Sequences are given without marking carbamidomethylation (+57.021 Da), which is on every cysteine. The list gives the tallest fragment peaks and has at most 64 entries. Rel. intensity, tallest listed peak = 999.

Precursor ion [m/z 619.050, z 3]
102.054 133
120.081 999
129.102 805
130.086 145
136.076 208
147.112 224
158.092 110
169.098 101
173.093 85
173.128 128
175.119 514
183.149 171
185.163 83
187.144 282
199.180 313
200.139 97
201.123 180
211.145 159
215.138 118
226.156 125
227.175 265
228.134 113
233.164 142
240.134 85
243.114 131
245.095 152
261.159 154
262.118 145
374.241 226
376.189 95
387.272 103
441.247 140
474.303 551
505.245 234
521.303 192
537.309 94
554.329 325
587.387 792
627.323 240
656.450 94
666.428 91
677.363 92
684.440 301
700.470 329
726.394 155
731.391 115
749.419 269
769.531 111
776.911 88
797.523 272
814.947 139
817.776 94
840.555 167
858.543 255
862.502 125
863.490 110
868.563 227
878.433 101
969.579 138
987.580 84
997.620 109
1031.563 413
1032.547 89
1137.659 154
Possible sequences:
1. LLRISTIAEGTLLSVIR, 99%
Modifications: none | Calculated mass: 1854.1302 Da | Share of listed intensity explained: 38% | Backbone bonds with an ion: 10 of 16 | Residues whose order the peaks leave open: R3-T6, G10-T11, V15-I16
Peaks accounted for: 175.12 = y1, 387.27 = y3, 474.30 = y4, 587.39 = y5, 700.47 = y6, 858.54 = y8, 987.58 = y9, 227.18 = b2, 684.44 = b6, 797.52 = b7, 868.56 = b8, 158.09 = y1-NH3, 969.58 = y9-H2O, 521.30 = y10-NH3²⁺, 666.43 = b6-H2O, 1137.66 = b11-H2O, 199.18 = a2, 656.45 = a6, 769.53 = a7, 102.05 = immonium E

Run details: Sample details: run type: standard. The method of fragmentation was HCD. These are synthetic peptides, not a digest.